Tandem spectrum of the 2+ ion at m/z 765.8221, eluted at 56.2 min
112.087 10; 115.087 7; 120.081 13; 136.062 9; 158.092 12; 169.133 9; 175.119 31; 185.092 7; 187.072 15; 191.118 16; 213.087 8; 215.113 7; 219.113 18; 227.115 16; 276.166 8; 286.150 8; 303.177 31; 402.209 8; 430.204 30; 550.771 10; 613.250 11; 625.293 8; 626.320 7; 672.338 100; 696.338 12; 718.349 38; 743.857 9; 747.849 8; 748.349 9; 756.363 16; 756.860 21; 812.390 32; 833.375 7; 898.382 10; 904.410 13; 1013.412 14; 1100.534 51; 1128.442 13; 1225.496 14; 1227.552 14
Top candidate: AFSPDDSDAGYETR, 0.99
Formula: C64H91N17O27; Monoisotopic mass: 1529.6270 Da; Share of listed intensity explained: 28%; Cleavages seen: 9 of 13; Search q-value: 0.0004; Protein match: SSD domain-containing protein (ptr-11, O44978); Residues: 48-61; Precursor neutral mass: 1529.630 Da
Annotated peaks:
* 175.119 = y1
* 276.166 = y2
* 625.293 = y5
* 696.338 = y6
* 898.382 = y8
* 1013.412 = y9
* 1128.442 = y10
* 1225.496 = y11
* 613.250 = y11++
* 219.113 = b2
* 158.092 = y1-NH3
* 191.118 = a2
* 112.087 = immonium R-NH3
* 120.081 = immonium F

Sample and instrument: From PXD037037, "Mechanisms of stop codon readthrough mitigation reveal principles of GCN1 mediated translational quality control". Species in the dataset: Caenorhabditis elegans and Homo sapiens. The sample was digested using trypsin. Measured on Q Exactive HF (HCD).